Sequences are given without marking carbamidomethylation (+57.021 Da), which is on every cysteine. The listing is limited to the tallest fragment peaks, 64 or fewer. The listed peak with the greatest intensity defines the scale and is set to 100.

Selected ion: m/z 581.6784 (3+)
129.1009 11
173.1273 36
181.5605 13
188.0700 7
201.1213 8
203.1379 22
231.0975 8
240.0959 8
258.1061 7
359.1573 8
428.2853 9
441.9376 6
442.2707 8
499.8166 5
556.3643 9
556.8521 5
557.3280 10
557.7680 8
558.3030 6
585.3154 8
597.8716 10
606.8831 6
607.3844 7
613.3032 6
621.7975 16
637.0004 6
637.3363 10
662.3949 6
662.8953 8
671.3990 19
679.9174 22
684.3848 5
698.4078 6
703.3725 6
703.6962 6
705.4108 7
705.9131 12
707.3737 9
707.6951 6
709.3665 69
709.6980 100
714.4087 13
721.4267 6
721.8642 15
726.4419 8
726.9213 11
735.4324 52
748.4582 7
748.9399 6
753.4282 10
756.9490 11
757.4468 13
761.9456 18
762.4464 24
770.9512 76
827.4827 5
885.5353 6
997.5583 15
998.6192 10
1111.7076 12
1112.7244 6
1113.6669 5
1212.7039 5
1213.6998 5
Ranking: {"KSIVEKSILLTEQALA": "99%"}
Mods: none; Molecular formula: C78H139N19O25; Monoisotopic mass: 1742.0190 Da; Intensity explained: 38%; Bond coverage: 10 of 15; Protein match: Extracellular glycoprotein lacritin (LACRT, Q9GZZ8); Location: 85-100; Residues whose order the peaks leave open: K1-V4, K6-I8
Marked peaks:
  770.9512 b14^2
  735.4324 b13^2
  762.4464 b14-NH3^2
  203.1379 y2
  671.3990 b12^2
  761.9456 b14-H2O^2
  1111.7076 b10
  726.9213 b13-NH3^2
  557.3280 b5
  998.6192 b9
  597.8716 b11-H2O^2
  556.3643 b10^2
  428.2853 b4
  359.1573 internal TEQ
  662.8953 b12-NH3^2
  607.3844 b11^2 13C
  885.5353 b8
  606.8831 b11^2
  662.3949 b12-H2O^2
  499.8166 b9^2
  827.4827 b15^2

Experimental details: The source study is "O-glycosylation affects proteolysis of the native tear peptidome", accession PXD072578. The sample analysed here came from Homo sapiens. Experimental condition: material: tear fluid; extract: endogenous peptides (10 kDa filtrate). Enzyme: none (no digestion step). Acquired on Orbitrap Eclipse with HCD.